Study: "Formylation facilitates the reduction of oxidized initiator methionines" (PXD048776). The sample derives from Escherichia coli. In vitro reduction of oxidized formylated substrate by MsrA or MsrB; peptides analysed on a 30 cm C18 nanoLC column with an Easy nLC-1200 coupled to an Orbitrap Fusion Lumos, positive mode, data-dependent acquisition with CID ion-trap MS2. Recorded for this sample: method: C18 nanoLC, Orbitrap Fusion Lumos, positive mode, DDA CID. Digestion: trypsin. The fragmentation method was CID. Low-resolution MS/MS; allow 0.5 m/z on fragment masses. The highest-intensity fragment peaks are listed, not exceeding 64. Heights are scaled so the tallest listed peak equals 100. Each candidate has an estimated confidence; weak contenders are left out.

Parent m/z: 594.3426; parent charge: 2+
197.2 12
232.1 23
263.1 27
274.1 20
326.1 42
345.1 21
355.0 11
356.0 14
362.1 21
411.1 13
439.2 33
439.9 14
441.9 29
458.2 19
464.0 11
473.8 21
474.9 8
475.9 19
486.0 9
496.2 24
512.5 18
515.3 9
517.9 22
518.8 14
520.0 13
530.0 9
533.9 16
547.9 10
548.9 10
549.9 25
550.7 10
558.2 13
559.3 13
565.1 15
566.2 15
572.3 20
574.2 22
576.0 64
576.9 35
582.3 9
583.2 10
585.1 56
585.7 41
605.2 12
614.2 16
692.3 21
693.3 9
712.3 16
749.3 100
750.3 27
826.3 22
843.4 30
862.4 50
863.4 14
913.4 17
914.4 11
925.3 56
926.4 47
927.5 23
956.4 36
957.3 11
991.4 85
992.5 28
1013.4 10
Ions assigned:
197.2: b2
232.1: y2
326.1: b3
345.1: y3
439.2: b4
458.2: y4
496.2: b5
565.1: b6-H2O
583.2: b6
585.1: parent-H2O 2+
605.2: y5
692.3: y6
693.3: y6 isotope
712.3: b7-H2O
749.3: y7
750.3: y7 isotope
843.4: b8
862.4: y8
863.4: y8 isotope
956.4: b9
957.3: b9 isotope
991.4: y9
992.5: y9 isotope
1013.4: b10
Best candidate: (+26.02)-AVEIGSFLLGR
Conf.: 0.85
Other possibilities: n/a
Calculated monoisotopic mass: 1186.6710 Da | Mass error: -0.3 ppm | Share of listed intensity explained: 47% | Backbone bonds with an ion: 9 of 10 | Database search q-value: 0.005 | Protein's organism: Escherichia coli | Observed mass: 1186.671 Da | Order not shown by the fragments: A1-V2